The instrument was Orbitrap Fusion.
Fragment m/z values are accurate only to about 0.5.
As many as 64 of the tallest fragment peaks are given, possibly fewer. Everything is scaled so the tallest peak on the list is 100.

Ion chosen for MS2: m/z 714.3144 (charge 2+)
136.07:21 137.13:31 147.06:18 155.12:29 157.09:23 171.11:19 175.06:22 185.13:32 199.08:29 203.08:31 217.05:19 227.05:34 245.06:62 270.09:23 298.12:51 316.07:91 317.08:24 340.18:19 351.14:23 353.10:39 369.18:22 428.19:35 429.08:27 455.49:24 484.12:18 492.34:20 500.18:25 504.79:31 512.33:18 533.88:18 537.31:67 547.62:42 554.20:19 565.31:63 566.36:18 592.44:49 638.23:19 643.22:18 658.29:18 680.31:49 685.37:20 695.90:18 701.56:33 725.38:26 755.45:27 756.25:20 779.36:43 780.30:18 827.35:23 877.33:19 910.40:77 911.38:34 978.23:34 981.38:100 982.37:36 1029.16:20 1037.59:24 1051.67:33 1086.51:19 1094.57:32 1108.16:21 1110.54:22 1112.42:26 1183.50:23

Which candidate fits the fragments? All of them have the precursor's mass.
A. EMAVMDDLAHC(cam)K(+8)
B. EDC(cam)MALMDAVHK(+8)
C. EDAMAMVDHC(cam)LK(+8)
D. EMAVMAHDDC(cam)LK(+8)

C, namely EDAMAMVDHC(cam)LK(+8). Ion matches (b and y): 1 for A, 6 for B, 13 for C and 3 for D.

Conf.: very high
Identified fragments:
137.13 y1-H2O
155.12 y1
217.05 a2
227.05 b2-H2O
245.06 b2
298.12 b3-H2O
316.07 b3
428.19 y3
500.18 b5-H2O
565.31 y4
566.36 y4 M+1
592.44 y10++
680.31 y5
779.36 y6
780.30 y6 M+1
910.40 y7
911.38 y7 M+1
981.38 y8
982.37 y8 M+1
1112.42 y9
1183.50 y10